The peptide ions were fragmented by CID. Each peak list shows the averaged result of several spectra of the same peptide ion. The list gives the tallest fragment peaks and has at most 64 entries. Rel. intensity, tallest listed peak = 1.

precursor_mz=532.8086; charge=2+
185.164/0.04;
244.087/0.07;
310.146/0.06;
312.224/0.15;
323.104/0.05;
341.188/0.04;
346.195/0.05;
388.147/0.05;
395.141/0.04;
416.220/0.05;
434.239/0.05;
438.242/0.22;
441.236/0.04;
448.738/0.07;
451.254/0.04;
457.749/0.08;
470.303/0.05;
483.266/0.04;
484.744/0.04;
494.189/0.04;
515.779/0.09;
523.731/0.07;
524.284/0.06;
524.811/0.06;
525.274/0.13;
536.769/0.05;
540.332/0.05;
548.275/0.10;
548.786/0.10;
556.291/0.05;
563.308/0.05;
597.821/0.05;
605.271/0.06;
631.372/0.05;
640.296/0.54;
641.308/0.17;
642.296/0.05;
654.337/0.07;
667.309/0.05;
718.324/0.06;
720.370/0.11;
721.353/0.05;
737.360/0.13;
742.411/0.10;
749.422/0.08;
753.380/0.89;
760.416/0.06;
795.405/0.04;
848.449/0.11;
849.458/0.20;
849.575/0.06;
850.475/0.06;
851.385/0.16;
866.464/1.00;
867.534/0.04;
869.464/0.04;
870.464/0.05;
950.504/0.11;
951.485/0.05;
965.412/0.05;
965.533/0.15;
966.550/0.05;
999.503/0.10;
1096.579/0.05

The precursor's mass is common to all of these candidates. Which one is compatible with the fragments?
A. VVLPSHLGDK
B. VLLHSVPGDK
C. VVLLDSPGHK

The answer is C, VVLLDSPGHK.

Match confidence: 99%
Fragment assignments:
- 866.464: y8
- 753.380: y7
- 640.296: y6
- 438.242: y4
- 641.308: y6 M+1
- 965.533: y9
- 312.224: b3
- 525.274: y5
- 848.449: y8-18
- 524.284: precursor-17^2
- 966.550: y9 M+1
- 540.332: b5
- 341.188: y3
- 483.266: y9^2